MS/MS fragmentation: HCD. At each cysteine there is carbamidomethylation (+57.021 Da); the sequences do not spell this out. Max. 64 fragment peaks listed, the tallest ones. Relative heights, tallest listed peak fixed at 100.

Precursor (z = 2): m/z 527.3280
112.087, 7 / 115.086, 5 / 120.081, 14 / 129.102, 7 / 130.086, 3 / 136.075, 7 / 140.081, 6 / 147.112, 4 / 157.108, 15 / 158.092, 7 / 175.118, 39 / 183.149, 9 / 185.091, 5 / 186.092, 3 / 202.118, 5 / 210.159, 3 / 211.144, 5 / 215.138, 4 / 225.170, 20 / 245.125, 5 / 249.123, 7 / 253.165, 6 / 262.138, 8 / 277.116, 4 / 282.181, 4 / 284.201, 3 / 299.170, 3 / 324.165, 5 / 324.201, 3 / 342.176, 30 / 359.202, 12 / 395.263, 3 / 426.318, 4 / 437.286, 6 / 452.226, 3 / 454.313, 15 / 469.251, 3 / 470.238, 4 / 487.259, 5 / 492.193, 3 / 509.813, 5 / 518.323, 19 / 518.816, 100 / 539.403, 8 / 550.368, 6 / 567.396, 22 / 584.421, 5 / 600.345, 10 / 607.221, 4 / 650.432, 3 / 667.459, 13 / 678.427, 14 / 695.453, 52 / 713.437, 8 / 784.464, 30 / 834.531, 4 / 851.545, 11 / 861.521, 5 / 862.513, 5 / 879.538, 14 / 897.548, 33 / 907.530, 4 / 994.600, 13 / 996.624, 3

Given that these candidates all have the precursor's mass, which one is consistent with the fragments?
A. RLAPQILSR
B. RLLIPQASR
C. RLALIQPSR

RLALIQPSR, labeled C. Matched b and y fragment ions: 5 for A, 4 for B and 11 for C.

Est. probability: 99%
Fragment assignments:
y1 175.118
y3 359.202
y4 487.259
y5 600.345
y7 784.464
y8 897.548
b4 454.313
b5 567.396
b5²⁺ 284.201
b6 695.453
b8 879.538
y1-H2O 157.108
y1-NH3 158.092
y2-NH3 245.125
y3-NH3 342.176
y4-H2O 469.251
y4-NH3 470.238
b2-NH3 253.165
b3-NH3 324.201
b4-NH3 437.286
b5-NH3 550.368
b6-NH3 678.427
b8-H2O 861.521
b8-NH3 862.513
a4 426.318
a5 539.403
a6 667.459
a8 851.545
precursor-H2O²⁺ 518.323
precursor-NH3²⁺ 518.816
int(PS) 185.091
immonium R-NH3 112.087